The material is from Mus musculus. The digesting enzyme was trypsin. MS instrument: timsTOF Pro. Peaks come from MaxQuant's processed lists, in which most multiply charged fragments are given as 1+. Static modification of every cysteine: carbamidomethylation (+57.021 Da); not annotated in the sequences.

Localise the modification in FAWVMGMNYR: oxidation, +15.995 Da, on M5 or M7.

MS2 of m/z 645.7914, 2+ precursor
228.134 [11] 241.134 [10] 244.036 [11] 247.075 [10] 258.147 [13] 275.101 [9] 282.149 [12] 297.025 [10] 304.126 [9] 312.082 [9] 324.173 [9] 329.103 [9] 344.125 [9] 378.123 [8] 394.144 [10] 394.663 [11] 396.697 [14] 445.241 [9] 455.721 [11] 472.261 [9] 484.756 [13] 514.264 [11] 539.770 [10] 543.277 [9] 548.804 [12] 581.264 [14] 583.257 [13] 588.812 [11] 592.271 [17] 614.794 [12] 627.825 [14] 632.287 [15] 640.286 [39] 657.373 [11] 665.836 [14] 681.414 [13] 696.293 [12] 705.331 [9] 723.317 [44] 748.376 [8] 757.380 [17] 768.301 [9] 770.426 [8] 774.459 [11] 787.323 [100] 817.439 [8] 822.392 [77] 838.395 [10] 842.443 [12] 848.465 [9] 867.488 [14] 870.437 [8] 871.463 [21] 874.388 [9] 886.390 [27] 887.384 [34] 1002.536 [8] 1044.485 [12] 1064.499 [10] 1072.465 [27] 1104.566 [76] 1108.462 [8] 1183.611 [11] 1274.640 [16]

Answer: M5 (FAWVM[+15.9949]GMNYR). There is a fit between y(4) at 583.257 and y(5) at 640.286 and M5, and none between y(4) at 583.257 and y(5) at 640.286 and M7.

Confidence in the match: firm
Marked peaks: y(4) 583.257; y(5) 640.286; y(6) 787.323; y(7) 886.390; y(8) 1072.465; y(7)-CH4SO 822.392